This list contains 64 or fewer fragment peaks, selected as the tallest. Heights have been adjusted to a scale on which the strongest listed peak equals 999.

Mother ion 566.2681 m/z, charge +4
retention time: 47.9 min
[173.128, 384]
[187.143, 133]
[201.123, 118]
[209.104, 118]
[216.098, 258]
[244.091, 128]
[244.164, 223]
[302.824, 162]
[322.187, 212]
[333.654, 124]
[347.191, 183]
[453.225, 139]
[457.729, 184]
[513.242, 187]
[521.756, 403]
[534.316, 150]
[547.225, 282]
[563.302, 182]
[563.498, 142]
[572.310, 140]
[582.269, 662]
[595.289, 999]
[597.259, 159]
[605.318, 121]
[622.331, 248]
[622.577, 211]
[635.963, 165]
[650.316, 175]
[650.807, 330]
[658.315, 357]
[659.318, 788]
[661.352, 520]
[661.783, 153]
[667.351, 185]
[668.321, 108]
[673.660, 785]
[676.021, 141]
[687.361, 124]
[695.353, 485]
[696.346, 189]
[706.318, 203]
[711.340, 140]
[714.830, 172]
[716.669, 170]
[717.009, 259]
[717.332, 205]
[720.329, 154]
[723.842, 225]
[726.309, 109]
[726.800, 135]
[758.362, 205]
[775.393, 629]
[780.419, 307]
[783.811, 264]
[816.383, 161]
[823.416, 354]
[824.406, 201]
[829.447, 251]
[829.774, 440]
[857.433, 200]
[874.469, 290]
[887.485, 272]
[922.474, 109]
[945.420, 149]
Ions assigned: 622.331 (y4+), 457.729 (y6++), 521.756 (y7++), 595.289 (y8++), 659.318 (y9++), 723.842 (y10++), 635.963 (y14+++), 673.660 (y15+++), 716.669 (y16+++), 244.091 (b2+), 816.383 (b7+), 945.420 (b8+), 605.318 (y4-NH3+), 513.242 (y7-NH3++), 650.316 (y9-H2O++), 650.807 (y9-NH3++), 714.830 (y10-H2O++), 216.098 (a2+), 717.009 (y16+++ isotope)
Possible sequences: {"NELRDSTEQFQEYYRQR": "99%"}
Molecular formula: C96H144N30O34
Precursor error: -1.2 ppm
Matched intensity: 36%
Bonds covered: 9 of 16
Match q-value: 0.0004
Protein: WD repeat-containing protein 47 (Wdr47, Q8CGF6)
Protein's organism: Mus musculus
Precursor neutral mass: 2261.043 Da
Residues the ladder does not order: R4-T7, E12-Y13, Y14-R17

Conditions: Sample from Mus musculus. For digestion, trypsin was used. Which instrument and fragmentation? Q Exactive HF-X and HCD.